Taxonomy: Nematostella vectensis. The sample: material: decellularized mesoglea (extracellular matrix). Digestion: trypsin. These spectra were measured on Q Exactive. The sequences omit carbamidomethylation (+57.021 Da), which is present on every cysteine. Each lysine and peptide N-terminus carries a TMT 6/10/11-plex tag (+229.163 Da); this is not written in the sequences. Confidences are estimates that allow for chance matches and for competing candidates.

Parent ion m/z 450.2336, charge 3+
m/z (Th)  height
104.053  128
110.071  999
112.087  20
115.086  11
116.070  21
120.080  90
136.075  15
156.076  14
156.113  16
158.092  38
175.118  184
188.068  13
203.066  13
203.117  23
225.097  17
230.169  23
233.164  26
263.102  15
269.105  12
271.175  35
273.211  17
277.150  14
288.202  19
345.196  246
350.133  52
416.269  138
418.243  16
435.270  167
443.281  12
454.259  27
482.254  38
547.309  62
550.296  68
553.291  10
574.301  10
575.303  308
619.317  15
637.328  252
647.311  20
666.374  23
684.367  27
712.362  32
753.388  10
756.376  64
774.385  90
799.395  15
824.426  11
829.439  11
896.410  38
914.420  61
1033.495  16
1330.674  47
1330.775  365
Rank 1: DVMHSDFIR
Confidence in the match: near certain
Explained intensity: 81%
Protein match: SOCS box domain-containing protein (NEMVEDRAFT_v1g243289, A7S6Z2)
Residues: 1009-1017
Measured neutral mass: 1347.679 Da
Order taken from the database: V2-M3
Peak assignments: 175.118 y1 | 288.202 y2 | 435.270 y3 | 550.296 y4 | 637.328 y5 | 774.385 y6 | 345.196 b1 | 575.303 b3 | 712.362 b4 | 799.395 b5 | 914.420 b6 | 158.092 y1-NH3 | 271.175 y2-NH3 | 418.243 y3-NH3 | 619.317 y5-H2O | 756.376 y6-H2O | 896.410 b6-H2O | 416.269 a2 | 547.309 a3 | 684.367 a4 | 203.066 int. SD | 225.097 int. HS | 263.102 int. DF | 269.105 int. MH | 350.133 int. SDF | 104.053 imm. M | 110.071 imm. H | 112.087 imm. R-NH3 | 120.080 imm. F | 230.169 cleaved tag